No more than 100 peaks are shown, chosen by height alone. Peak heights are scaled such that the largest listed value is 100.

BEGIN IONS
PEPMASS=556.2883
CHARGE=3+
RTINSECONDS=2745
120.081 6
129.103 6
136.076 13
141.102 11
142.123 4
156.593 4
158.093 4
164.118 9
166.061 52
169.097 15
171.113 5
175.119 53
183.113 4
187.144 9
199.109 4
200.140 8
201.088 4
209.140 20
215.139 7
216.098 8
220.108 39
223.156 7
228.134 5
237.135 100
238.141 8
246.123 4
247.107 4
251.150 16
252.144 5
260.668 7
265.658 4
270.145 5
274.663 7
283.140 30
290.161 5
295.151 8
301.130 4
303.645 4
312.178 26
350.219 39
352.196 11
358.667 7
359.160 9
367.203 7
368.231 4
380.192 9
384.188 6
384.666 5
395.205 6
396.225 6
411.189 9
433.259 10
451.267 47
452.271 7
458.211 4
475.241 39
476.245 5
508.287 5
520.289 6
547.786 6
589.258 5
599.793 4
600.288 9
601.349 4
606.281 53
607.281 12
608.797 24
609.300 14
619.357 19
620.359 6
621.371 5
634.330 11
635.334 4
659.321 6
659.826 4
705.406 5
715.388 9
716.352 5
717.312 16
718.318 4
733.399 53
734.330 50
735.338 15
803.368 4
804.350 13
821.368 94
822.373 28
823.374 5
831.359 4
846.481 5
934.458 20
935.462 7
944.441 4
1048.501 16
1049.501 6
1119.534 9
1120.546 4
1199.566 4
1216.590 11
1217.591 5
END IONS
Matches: {"VHLTPANLSQMYHR": "99%"}
Modifications: none; Chemical formula: C73H115N23O20S; Calculated mass: 1665.8409 Da; Matched intensity: 78%; Cleavages seen: 11 of 13; From protein: N-succinylarginine dihydrolase (astB, Q1DDF6); Location: 123-136; Organism: Myxococcus xanthus
Explained peaks:
y1: 175.119
y2: 312.178
y2^2: 156.593
y3: 475.241
y4: 606.281
y4^2: 303.645
y6: 821.368
y6^2: 411.189
y7: 934.458
y8: 1048.501
y9: 1119.534
y10: 1216.590
y10^2: 608.797
y11^2: 659.321
b2: 237.135
b3: 350.219
b4: 451.267
b5^2: 274.663
b6: 619.357
b7: 733.399
b7^2: 367.203
b8: 846.481
y1-NH3: 158.093
y2-NH3: 295.151
y3-NH3: 458.211
y4-NH3: 589.258
y5-NH3: 717.312
y5-NH3^2: 359.160
y6-H2O: 803.368
y6-NH3: 804.350
y10-NH3: 1199.566
y10-H2O^2: 599.793
y10-NH3^2: 600.288
b4-H2O: 433.259
b5-H2O^2: 265.658
b6-H2O: 601.349
b7-H2O: 715.388
a2: 209.140
a7: 705.406
int PA-CO: 141.102
int PA: 169.097
int TP-CO: 171.113
int LT-CO: 187.144
int TP: 199.109
int NL-CO: 200.140
int LT: 215.139
int SQ: 216.098
int HL-CO: 223.156
int NL: 228.134
int HL: 251.150
int TPA: 270.145
int PAN: 283.140
int YH: 301.130
int HLT: 352.196
int TPAN: 384.188
int PANL: 396.225
Imm-Y: 136.076
b2 iso1: 238.141
b4 iso1: 452.271
y3 iso1: 476.245
y4 iso1: 607.281
y10^2 iso1: 609.300
b6 iso1: 620.359
y11^2 iso1: 659.826
y5-NH3 iso1: 718.318
y6 iso1: 822.373
y6 iso2: 823.374
y7 iso1: 935.462
y8 iso1: 1049.501
y9 iso1: 1120.546
y10 iso1: 1217.591

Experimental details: Organism of origin: Myxococcus xanthus DK 1622. Experimental condition: strain: DK1622 derivative. Cleavage enzyme: trypsin. Instrument = Q Exactive.